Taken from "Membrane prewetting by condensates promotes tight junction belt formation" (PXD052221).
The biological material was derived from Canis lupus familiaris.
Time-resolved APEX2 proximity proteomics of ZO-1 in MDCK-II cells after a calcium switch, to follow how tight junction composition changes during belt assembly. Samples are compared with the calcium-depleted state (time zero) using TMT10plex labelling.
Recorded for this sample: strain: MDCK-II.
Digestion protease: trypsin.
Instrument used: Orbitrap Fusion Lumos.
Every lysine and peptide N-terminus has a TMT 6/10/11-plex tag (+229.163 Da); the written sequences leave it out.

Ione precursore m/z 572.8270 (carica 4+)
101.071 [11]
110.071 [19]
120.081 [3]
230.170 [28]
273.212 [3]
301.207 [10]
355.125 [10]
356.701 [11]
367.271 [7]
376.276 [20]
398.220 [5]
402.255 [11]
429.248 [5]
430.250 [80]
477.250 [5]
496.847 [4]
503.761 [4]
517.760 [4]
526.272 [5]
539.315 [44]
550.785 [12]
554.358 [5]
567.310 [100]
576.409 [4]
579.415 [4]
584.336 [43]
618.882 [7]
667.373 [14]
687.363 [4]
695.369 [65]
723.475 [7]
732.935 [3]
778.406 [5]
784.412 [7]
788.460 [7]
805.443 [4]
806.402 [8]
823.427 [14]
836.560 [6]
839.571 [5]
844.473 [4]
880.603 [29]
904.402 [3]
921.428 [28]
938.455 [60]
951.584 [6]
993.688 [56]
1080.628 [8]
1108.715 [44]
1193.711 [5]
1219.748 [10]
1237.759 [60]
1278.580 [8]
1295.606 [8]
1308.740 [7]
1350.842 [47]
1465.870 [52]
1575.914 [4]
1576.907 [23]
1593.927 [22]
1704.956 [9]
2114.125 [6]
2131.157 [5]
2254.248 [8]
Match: AEHQQDLEDLFKK, confident, 99%
Modified residues: only the fixed ones | Elemental formula: C94[13C]12H169N22[15N]3O30 | Theoretical neutral mass: 2287.2781 Da | Matched intensity: 81% | Backbone bonds with an ion: 12 of 12 | Protein: Sad1 and UNC84 domain containing 2 (SUN2, A0A8C0Q9P0) | Organism: Canis lupus | Precursor neutral mass: 2287.279 Da
Labelled peaks: 376.276 is y1; 367.271 is y2²⁺; 880.603 is y3; 993.688 is y4; 1108.715 is y5; 1237.759 is y6; 1350.842 is y7; 1465.870 is y8; 1593.927 is y9; 301.207 is b1; 430.250 is b2; 567.310 is b3; 695.369 is b4; 823.427 is b5; 938.455 is b6; 526.272 is b7²⁺; 1295.606 is b9; 1219.748 is y6-H2O; 1575.914 is y9-H2O; 1576.907 is y9-NH3; 788.460 is y9-H2O²⁺; 1704.956 is y10-NH3; 806.402 is b5-NH3; 921.428 is b6-NH3; 517.760 is b7-NH3²⁺; 1278.580 is b9-NH3; 273.212 is a1; 402.255 is a2; 539.315 is a3; 667.373 is a4; 101.071 is imm. Q; 110.071 is imm. H; 120.081 is imm. F; 230.170 is tag ion